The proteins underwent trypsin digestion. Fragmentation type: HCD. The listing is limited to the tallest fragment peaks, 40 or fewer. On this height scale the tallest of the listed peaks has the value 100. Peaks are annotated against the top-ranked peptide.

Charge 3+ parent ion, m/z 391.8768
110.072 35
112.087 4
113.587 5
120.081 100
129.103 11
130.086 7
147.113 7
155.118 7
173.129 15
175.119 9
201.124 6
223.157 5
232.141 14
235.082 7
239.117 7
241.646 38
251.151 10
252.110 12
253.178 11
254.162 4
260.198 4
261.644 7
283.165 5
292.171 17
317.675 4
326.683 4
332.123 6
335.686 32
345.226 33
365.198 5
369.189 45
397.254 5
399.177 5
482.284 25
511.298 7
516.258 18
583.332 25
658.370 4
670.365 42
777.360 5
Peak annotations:
mz,ion
147.113,y1 +K
260.198,y2 +L
397.254,y3 +H
511.298,y4 +N
658.370,y5 +F
254.162,b2 +RP
369.189,b3 +D
516.258,b4 +F
777.360,b6 +FN
129.103,y1-H2O
130.086,y1-NH3
399.177,internal-FNH
110.072,Imm-H
112.087,Imm-R-NH3
120.081,Imm-F
Leading candidate: RPDFFNHLK [0.99]
Elemental formula: C55H80N16O13 | Calculated monoisotopic mass: 1172.6091 Da | Explained intensity: 43% | Backbone bonds with an ion: 7 of 8 | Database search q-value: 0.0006 | Neutral mass: 1172.609 Da